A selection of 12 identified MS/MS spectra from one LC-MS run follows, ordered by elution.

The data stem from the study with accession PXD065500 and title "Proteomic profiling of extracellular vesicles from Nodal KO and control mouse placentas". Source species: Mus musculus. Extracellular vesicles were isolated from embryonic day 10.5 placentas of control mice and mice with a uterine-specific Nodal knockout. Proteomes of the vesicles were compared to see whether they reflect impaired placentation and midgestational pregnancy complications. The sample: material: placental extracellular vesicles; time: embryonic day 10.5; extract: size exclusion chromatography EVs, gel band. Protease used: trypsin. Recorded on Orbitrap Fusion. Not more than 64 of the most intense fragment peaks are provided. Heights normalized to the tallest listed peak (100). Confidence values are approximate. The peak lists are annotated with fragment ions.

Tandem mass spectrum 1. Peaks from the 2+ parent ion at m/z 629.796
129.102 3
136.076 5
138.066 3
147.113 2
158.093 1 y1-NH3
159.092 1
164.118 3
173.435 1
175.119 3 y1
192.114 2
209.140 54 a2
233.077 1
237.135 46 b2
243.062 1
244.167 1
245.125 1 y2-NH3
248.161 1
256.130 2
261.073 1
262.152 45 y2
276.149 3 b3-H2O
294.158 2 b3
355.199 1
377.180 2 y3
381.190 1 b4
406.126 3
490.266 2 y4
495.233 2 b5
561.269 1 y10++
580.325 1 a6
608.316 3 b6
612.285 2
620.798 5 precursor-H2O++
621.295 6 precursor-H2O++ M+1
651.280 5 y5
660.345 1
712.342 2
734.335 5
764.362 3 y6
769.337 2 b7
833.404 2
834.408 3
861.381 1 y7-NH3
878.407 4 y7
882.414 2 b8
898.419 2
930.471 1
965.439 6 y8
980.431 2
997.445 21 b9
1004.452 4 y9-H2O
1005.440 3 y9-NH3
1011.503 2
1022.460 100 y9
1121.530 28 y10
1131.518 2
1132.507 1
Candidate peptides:
1. HVGSNLC[+58.0055]LDSR	90%

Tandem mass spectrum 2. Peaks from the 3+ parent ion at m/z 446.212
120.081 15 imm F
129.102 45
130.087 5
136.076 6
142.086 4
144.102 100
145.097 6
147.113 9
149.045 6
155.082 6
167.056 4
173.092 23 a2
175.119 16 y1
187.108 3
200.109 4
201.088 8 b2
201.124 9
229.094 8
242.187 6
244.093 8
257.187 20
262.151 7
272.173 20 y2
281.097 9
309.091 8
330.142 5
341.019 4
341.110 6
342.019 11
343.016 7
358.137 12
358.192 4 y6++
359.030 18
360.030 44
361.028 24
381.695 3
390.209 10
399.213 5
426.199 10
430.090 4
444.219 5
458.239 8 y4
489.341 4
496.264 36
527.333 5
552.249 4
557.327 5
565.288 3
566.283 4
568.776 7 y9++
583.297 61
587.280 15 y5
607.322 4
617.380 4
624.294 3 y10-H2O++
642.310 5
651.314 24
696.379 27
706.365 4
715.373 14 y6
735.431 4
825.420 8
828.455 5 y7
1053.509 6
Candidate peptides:
1. AEC[+58.0055]FIKEGEPR	90%

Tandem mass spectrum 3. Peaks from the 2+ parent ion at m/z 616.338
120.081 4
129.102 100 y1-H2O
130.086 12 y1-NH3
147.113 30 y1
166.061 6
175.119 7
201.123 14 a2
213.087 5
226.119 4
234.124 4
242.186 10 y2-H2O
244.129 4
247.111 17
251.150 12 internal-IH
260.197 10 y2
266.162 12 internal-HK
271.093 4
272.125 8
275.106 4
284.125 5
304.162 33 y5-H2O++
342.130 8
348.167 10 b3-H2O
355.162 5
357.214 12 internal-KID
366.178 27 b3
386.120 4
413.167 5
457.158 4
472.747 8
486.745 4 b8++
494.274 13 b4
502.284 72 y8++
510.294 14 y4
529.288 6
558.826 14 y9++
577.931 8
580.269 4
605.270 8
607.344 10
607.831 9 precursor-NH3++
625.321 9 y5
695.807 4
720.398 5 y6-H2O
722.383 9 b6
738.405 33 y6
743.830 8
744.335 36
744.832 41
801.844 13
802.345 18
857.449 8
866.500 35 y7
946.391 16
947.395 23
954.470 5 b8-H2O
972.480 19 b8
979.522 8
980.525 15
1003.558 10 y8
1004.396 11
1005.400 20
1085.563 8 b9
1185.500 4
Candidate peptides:
1. DIHKIDSYIK	99%
Chemical formula: C56H90N14O17

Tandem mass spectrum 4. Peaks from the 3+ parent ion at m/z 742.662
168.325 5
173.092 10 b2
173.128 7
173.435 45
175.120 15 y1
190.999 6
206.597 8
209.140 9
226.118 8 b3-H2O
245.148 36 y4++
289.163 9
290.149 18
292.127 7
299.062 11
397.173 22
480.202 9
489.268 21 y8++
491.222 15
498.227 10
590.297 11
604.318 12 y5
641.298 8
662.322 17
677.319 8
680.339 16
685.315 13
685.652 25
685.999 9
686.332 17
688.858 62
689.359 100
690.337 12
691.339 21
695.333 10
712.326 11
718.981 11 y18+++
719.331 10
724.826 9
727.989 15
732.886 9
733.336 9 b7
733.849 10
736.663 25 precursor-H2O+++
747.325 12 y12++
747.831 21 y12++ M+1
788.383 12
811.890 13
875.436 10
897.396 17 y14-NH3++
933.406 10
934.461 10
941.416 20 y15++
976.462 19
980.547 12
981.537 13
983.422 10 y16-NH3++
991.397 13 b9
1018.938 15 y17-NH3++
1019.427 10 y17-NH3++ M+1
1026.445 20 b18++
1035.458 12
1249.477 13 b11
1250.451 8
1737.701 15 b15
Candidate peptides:
1. ATATAC[+58.0055]RPC[+58.0055]PC[+58.0055]PYIDASRR	90%

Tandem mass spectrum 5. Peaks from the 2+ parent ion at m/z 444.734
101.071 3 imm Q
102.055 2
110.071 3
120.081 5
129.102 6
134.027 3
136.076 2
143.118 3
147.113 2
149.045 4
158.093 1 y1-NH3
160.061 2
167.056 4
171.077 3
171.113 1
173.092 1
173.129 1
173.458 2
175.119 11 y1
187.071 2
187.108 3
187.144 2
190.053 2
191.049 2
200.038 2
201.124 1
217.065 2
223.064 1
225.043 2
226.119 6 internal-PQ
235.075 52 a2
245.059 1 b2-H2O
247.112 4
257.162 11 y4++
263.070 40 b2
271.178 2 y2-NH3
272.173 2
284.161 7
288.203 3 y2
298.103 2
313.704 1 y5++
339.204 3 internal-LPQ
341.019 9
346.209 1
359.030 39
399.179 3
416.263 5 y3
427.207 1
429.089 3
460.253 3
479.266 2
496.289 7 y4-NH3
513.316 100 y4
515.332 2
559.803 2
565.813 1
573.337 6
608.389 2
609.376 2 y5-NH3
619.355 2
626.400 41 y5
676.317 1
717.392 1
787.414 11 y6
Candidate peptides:
1. TC[+58.0055]LPQIR	90%

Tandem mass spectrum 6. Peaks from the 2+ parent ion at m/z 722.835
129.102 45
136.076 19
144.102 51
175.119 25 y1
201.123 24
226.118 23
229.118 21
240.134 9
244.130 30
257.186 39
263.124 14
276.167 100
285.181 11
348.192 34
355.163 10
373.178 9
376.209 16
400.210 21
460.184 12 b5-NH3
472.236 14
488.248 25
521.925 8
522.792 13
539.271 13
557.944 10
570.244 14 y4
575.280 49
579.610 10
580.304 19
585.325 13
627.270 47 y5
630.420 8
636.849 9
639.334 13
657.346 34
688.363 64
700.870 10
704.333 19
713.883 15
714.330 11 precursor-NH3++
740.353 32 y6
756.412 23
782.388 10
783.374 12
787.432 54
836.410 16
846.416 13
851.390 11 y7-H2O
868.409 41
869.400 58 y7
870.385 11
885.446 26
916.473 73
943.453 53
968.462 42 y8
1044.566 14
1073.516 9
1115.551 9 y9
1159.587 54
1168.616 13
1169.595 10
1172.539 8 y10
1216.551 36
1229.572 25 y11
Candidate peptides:
1. TNGGFVELGPC[+58.0055]HR	90%

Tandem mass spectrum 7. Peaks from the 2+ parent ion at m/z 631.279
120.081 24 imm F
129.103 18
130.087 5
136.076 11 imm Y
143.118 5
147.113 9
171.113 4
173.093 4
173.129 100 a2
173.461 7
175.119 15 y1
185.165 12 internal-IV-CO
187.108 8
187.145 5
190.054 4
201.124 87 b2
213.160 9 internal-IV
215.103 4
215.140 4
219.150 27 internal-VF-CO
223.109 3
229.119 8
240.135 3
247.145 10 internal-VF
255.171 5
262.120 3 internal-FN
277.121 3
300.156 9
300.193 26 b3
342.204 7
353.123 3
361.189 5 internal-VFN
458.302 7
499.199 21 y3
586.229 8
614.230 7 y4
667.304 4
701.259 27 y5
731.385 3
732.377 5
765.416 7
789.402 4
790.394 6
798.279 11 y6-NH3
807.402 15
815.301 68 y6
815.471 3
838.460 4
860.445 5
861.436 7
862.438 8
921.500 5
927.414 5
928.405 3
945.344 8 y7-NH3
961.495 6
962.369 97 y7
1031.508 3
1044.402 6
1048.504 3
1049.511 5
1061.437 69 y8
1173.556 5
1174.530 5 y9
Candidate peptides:
1. SIVFNSDYC[+58.0055]R	90%

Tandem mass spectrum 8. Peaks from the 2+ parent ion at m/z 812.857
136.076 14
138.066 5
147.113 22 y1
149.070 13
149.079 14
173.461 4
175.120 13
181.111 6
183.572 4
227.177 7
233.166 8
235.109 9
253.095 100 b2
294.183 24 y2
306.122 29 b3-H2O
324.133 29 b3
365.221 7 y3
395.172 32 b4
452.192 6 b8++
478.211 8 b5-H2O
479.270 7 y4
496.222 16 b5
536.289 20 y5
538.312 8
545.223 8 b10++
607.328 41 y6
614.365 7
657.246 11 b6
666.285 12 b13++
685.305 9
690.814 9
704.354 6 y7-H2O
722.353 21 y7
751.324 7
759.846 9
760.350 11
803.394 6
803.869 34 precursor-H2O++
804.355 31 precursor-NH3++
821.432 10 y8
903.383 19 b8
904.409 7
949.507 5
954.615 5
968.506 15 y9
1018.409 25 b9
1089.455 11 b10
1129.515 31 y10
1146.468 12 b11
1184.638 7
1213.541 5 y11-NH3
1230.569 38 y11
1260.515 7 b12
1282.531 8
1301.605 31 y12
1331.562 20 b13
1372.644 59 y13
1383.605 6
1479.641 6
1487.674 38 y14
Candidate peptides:
1. HDAATC[+58.0055]FVDAGNAFK	90%

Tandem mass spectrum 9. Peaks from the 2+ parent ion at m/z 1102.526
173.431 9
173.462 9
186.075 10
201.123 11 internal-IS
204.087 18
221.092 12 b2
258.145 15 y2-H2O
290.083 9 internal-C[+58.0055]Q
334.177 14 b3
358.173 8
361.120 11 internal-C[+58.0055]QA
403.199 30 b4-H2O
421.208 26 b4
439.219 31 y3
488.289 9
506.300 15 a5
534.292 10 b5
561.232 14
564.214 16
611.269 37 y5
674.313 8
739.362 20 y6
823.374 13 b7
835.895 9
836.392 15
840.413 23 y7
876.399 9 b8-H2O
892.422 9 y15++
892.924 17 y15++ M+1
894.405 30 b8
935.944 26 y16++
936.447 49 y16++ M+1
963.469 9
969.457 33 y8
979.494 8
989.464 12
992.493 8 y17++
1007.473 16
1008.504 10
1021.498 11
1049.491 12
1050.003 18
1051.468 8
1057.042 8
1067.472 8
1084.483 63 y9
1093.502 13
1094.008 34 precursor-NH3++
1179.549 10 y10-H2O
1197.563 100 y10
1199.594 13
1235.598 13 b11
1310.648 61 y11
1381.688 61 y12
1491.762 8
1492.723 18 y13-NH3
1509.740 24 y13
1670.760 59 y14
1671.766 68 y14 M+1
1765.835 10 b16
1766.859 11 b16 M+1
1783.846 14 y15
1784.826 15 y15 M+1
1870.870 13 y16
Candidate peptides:
1. YGISLC[+58.0055]QAILDETKGDYEK	90%

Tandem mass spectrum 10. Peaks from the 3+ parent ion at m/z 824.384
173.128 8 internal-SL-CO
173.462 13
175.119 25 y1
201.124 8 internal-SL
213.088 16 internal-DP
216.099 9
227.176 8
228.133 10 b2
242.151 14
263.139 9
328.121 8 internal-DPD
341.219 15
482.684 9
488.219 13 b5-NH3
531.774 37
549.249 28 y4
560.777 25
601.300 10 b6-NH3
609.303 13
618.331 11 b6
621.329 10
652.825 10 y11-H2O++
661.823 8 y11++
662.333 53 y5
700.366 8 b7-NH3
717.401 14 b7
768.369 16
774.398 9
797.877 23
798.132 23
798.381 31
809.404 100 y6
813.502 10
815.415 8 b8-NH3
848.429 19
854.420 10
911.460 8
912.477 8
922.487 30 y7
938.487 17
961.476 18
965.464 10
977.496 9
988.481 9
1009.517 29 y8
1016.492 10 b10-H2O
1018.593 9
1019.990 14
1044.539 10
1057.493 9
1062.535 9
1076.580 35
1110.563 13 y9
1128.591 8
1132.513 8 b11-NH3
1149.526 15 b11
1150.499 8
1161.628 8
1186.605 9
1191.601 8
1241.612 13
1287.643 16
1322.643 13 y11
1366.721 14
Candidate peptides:
1. LNGGYLVDDSDPDTSLFINVC[+58.0055]R	90%

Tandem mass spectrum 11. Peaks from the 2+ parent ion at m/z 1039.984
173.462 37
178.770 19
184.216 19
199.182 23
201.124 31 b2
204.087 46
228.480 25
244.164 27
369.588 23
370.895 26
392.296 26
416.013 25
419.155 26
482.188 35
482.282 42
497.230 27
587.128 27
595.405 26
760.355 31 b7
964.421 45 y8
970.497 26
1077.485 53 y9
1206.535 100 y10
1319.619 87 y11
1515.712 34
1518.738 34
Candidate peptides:
1. SLC[+58.0055]VDALIELSDENADWK	90%

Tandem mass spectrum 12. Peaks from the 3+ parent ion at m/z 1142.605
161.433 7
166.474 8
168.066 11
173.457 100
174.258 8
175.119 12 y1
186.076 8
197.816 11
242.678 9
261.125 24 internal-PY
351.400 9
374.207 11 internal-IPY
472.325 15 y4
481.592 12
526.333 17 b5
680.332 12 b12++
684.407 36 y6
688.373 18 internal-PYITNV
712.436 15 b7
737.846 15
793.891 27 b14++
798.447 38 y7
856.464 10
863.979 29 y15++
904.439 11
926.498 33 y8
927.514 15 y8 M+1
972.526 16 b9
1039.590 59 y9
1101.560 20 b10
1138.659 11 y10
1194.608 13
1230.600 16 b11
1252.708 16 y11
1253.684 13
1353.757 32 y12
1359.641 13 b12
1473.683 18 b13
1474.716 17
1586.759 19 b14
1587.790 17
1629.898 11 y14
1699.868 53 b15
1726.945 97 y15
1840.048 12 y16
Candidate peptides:
1. KGQVLSVC[+58.0055]VEEENIIPYITNVLQNPDLALR	90%